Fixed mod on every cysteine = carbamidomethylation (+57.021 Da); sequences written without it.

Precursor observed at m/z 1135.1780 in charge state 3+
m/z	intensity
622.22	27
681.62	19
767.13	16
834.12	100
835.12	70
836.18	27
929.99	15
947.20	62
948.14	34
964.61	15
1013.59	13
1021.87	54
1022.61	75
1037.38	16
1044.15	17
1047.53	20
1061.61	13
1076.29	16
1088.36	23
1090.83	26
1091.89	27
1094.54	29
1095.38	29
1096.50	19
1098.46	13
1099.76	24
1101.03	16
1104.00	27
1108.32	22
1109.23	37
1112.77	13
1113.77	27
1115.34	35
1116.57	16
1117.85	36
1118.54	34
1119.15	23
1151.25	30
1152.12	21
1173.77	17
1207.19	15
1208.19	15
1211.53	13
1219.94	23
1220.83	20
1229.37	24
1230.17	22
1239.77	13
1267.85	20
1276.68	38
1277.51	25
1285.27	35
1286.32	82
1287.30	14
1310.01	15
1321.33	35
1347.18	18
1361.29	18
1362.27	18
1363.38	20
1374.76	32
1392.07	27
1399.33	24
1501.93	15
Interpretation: SPNDHSSFGSFFSAQSEDDPLGFLPDGYLNR, probability 0.90
Calculated mass: 3402.5065 Da
Precursor mass error: +1.7 ppm
Explained intensity: 30%
Bond coverage: 8 of 30
Order not fixed by the main ion series: S1-F12, S13-D18, P20-L21, G22-F23, P25-D26, G27-Y28, L29-R31
What each peak is: 622.22 y5, 834.12 y7, 947.20 y8, 948.14 y8 M+1, 964.61 b18 2+, 1021.87 b19 2+, 1047.53 y19 2+, 1076.29 y9-H2O, 1117.85 b21-H2O 2+, 1151.25 y10, 1152.12 y10 M+1, 1219.94 b23-H2O 2+, 1285.27 b24 2+, 1361.29 y12, 1362.27 y12 M+1, 1501.93 b28 2+

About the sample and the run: Proteins were proteolysed with trypsin. Fragment ions were generated by CID. Fragment masses are of low resolution, good to about 0.5 m/z.